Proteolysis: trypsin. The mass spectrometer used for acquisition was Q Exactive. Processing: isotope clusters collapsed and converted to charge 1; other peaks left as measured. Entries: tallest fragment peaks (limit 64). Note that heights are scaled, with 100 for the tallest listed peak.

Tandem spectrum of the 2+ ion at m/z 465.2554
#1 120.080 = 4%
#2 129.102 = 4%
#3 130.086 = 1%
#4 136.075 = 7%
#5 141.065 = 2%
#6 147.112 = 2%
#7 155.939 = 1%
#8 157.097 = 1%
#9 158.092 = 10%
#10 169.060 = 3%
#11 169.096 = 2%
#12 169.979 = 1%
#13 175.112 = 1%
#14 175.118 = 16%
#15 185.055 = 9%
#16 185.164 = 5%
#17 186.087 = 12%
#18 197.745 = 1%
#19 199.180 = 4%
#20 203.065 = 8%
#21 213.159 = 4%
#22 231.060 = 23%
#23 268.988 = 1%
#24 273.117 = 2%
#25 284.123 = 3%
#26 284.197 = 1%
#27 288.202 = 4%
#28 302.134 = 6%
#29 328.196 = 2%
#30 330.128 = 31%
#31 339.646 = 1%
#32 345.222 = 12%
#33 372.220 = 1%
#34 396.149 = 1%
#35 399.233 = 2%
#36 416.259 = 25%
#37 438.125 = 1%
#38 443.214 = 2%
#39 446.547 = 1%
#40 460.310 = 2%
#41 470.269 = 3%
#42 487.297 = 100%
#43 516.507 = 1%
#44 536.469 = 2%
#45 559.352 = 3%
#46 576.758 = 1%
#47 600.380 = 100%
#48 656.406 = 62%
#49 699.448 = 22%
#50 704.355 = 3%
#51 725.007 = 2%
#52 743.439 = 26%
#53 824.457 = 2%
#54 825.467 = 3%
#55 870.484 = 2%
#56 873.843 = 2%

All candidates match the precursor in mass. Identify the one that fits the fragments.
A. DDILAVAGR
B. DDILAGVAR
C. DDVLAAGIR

C, DDVLAAGIR. In terms of matched b and y ions, the counts are 3 for A, 4 for B and 10 for C.

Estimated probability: 0.99
Assigned peaks: y1-NH3 158.09, y1 175.12, internal-VL-CO 185.16, a2 203.07, internal-VL 213.16, b2 231.06, internal-VLA 284.20, y2 288.20, a3 302.13, y3-NH3 328.20, b3 330.13, y3 345.22, y4-NH3 399.23, y4 416.26, b4 443.21, y5-NH3 470.27, y5 487.30, y6 600.38, y7 699.45